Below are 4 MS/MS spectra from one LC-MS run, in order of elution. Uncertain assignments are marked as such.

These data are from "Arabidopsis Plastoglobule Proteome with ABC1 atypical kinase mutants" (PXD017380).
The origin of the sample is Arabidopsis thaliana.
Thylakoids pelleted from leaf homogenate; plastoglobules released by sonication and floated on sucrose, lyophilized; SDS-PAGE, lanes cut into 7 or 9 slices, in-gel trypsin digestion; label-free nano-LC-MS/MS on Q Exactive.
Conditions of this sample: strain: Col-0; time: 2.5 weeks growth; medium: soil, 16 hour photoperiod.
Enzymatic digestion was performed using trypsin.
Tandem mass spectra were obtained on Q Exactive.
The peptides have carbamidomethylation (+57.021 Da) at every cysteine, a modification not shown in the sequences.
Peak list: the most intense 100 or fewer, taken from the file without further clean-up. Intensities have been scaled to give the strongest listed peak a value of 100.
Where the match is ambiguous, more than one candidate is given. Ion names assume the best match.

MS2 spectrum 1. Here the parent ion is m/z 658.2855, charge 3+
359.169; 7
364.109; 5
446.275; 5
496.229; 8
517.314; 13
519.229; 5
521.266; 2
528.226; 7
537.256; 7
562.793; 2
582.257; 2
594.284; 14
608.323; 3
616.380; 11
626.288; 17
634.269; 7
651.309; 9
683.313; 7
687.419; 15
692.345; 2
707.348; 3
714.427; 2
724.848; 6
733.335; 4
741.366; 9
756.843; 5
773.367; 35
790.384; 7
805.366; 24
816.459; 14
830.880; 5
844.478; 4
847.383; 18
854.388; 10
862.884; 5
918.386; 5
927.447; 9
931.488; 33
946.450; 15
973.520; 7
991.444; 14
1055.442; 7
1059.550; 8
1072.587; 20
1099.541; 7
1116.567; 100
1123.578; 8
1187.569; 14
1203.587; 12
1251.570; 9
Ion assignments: [(1251.570, "y(11)"), (626.288, "y(11)++"), (683.313, "y(12)++ +N"), (756.843, "y(13)++ +F"), (805.366, "y(14)++ +P"), (862.884, "y(15)++ +D"), (918.386, "b(8)"), (1055.442, "b(9) +H"), (528.226, "b(9)++"), (519.229, "b(9)-H2O++")]
Likeliest peptide: M(ox)TDPFNPVHMM(diox)SFSGAR (confidence 20%); M(ox)TDPFNPVHM(diox)MSFSGAR (confidence 15%)

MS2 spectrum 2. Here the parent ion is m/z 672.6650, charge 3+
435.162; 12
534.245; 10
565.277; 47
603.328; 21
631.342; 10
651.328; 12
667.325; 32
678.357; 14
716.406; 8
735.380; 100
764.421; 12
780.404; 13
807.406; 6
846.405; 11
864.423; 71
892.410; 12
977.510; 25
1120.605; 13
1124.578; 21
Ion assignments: [(565.277, "y(4)"), (678.357, "y(5) +I"), (735.380, "y(6) +G"), (864.423, "y(7) +E"), (977.510, "y(8) +L"), (1124.578, "y(9) +F"), (892.410, "b(8)")]
Likeliest peptide: GYITAQEEFLEGITW(ox)SR (confidence 35%)

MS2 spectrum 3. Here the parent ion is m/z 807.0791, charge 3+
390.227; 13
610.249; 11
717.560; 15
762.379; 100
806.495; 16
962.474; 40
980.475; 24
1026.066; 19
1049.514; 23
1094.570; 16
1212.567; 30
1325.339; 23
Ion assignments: [(390.227, "y(4)"), (962.474, "y(10)"), (1049.514, "y(11) +S"), (1212.567, "y(12) +Y"), (610.249, "b(5)"), (980.475, "b(9)")]
Likeliest peptide: YAM(ox)DLSGLLLLYSSLGDAEGVSK isolated at M+1 (confidence 90%)
PTMs: oxidation on M3
Elemental formula: C107H172N24O37S
Monoisotopic mass: 2417.2036 Da
Order taken from the database: Y1-L5, S6-L9, S14-E19, G20-K23

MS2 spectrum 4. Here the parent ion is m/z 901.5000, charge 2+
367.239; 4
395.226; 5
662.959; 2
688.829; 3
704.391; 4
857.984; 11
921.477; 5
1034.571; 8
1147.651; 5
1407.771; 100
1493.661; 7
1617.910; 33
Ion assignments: [(921.477, "y(7)"), (1034.571, "y(8) +L"), (1147.651, "y(9) +L"), (1407.771, "y(11) +PY"), (704.391, "y(11)++"), (1617.910, "y(13) +PL"), (857.984, "y(14)++ +P"), (395.226, "b(4)")]
Likeliest peptide: SPPLPYLLSW(diox)LLQSR (confidence 35%)